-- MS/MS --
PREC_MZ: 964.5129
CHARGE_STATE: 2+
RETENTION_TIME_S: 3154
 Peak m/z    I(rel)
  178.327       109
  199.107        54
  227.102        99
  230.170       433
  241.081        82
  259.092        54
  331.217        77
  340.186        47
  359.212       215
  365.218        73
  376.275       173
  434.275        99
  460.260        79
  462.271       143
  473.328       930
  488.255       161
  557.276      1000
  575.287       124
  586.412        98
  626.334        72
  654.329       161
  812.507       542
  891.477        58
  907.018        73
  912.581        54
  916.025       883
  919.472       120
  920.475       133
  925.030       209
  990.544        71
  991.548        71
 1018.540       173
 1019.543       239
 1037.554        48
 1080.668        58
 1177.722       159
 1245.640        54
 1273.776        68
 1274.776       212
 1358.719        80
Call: (tmt)-EES(ph)PPPAVPEIPK(tmt)
Confidence in the match: very strong, 99%
Other possibilities: n/a
Elemental formula: C79[13C]8H141N16[15N]2O28P
Mass error: +0.2 ppm
Share of listed intensity explained: 63%
Bond coverage: 7 of 12
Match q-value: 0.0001
From protein: Titin (Ttn, A2ASS6)
Position in protein: 10279-10291
Taxon: Mus musculus
Assigned peaks: 376.28 = y1 | 473.33 = y2 | 586.41 = y3 | 812.51 = y5 | 1273.78 = y10 | 359.21 = b1 | 488.26 = b2 | 557.28 = b3-H3PO4 | 654.33 = b4-H3PO4 | 919.47 = b7-H3PO4 | 1018.54 = b8-H3PO4 | 331.22 = a1 | 460.26 = a2 | 199.11 = internal PE-CO | 227.10 = internal PE | 340.19 = internal PEI | 365.22 = internal PPAV | 462.27 = internal PPPAV | 230.17 = cleaved tag | 920.48 = b7-H3PO4 13C

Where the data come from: Taxonomy: Mus musculus. The sample: strain: C57BL/6J; material: quadriceps muscle; extract: TiO2 phosphopeptide enrichment (acetyl-lysine flow-through); sex: male; mixed groups: young, aged, aged + Corylin, pooled reference. The sample was digested using trypsin. Note that the instrument was Orbitrap Fusion Lumos.